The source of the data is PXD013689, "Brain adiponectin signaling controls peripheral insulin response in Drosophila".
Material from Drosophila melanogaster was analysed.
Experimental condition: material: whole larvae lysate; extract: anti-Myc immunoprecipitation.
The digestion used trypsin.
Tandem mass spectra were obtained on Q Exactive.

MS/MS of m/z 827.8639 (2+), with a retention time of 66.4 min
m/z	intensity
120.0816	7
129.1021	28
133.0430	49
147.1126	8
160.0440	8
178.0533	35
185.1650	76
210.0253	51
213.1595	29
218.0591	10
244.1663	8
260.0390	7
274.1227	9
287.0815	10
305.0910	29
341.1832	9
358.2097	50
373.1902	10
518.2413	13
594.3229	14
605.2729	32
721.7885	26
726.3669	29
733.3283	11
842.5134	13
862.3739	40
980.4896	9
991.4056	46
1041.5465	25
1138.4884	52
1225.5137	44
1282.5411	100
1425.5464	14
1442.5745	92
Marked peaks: 147.1126 = y1+, 358.2097 = y3+, 518.2413 = y4+, 605.2729 = y5+, 733.3283 = y6+, 862.3739 = y7+, 991.4056 = y8+, 1138.4884 = y9+, 1225.5137 = y10+, 1282.5411 = y11+, 1442.5745 = y12+, 721.7885 = y12++, 213.1595 = b2+, 373.1902 = b3+, 129.1021 = y1-H2O+, 341.1832 = y3-NH3+, 1425.5464 = y12-NH3+, 185.1650 = a2+, 218.0591 = internal C[+57.0215]G, 274.1227 = internal IC[+57.0215], 287.0815 = internal C[+57.0215]GS-H2O, 305.0910 = internal C[+57.0215]GS, 120.0816 = imm F, 133.0430 = imm C(cam)
Best candidate: VIC[+57.0215]GSFEEQSC[+57.0215]PNK
Conf.: 99%
Other candidates: none in contention
Calculated mass: 1653.7127 Da; Cleavages seen: 11 of 13; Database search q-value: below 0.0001